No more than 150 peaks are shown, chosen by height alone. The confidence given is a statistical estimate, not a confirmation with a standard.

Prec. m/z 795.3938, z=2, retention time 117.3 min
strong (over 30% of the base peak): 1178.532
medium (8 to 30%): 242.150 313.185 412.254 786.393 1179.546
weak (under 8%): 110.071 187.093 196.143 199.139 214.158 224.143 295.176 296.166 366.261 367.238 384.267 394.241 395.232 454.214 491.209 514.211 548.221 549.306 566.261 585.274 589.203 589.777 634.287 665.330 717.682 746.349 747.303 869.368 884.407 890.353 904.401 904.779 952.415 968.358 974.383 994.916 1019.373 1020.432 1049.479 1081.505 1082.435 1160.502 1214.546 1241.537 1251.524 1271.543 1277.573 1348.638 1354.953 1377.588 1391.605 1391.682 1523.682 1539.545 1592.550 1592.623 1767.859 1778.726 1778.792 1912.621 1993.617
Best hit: QLAVPEGTEVC[Carbamidomethyl]GTTK
Reliability: very likely, 90%
Calculated mass: 1588.7767 Da
Precursor mass error: -2.3 ppm
Bonds covered: 5 of 14
Neutral mass: 1588.773 Da
Residues the ladder does not order: Q1-L2, P5-E9, C11-K15
Identified fragments: 566.261 [y5]; 665.330 [y6]; 1178.532 [y11]; 589.777 [y11^2]; 1348.638 [y13]; 242.150 [b2]; 313.185 [b3]; 412.254 [b4]; 224.143 [b2-H2O]; 295.176 [b3-H2O]; 394.241 [b4-H2O]; 395.232 [b4-NH3]; 214.158 [a2]; 786.393 [precursor-H2O^2]; 514.211 [internal PEGTE]; 1179.546 [y11 13C]

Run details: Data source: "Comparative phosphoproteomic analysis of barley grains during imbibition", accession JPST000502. Sample details: organism: Hordeum vulgare; strain: Golden Promise; material: embryo; extract: phosphopeptide enrichment (HAMMOC, titania). Protein cleavage by trypsin. Acquisition was done on TripleTOF 5600.